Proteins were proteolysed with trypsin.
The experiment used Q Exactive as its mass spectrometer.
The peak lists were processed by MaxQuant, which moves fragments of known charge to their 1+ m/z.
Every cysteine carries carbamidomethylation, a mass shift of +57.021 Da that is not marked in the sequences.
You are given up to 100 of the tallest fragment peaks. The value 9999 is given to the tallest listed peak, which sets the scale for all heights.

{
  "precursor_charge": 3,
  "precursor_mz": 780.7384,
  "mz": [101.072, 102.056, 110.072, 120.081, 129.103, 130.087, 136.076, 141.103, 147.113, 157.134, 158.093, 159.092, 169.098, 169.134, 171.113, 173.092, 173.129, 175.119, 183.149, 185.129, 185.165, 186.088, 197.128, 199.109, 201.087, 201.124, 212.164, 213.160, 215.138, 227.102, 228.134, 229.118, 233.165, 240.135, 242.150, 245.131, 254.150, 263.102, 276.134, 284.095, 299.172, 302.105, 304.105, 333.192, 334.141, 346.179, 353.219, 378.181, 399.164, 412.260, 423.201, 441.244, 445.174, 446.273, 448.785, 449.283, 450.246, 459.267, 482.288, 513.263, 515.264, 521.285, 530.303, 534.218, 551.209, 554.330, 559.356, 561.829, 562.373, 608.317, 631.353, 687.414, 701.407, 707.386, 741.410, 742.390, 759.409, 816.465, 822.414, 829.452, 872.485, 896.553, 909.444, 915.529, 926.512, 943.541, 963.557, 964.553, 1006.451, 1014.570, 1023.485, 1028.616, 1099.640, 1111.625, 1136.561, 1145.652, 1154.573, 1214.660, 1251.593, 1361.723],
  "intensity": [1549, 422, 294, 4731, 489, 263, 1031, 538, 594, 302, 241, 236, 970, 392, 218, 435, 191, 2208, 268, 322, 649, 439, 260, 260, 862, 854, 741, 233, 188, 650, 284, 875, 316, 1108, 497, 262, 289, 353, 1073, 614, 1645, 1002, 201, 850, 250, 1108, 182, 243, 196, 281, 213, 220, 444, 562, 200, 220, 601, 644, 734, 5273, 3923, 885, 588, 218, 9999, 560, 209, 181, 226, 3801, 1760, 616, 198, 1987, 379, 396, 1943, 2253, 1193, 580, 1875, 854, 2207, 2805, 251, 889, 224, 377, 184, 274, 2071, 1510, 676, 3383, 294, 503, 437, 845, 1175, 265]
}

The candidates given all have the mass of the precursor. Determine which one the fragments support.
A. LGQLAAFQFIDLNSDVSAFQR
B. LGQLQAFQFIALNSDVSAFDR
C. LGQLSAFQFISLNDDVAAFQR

It is A, LGQLAAFQFIDLNSDVSAFQR. Matched b and y ions per candidate: 16 for A, 4 for B and 6 for C.

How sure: confident, 99%
Peak labels:
| m/z | ion |
|---|---|
| 120.081 | immonium F |
| 608.317 | y5 |
| 175.119 | y1 |
| 909.444 | y8 |
| 1023.485 | y9 |
| 707.386 | y6 |
| 299.172 | b3 |
| 101.072 | immonium Q |
| 822.414 | y7 |
| 1251.593 | y11 |
| 521.285 | y4 |
| 450.246 | y3 |
| 829.452 | b8 |
| 554.330 | b6 |
| 1136.561 | y10 |
| 412.260 | b4 |
| 158.093 | y1-NH3 |
| 171.113 | b2 |
| 423.201 | int. FQF |
| 701.407 | b7 |
| 1006.451 | y9-NH3 |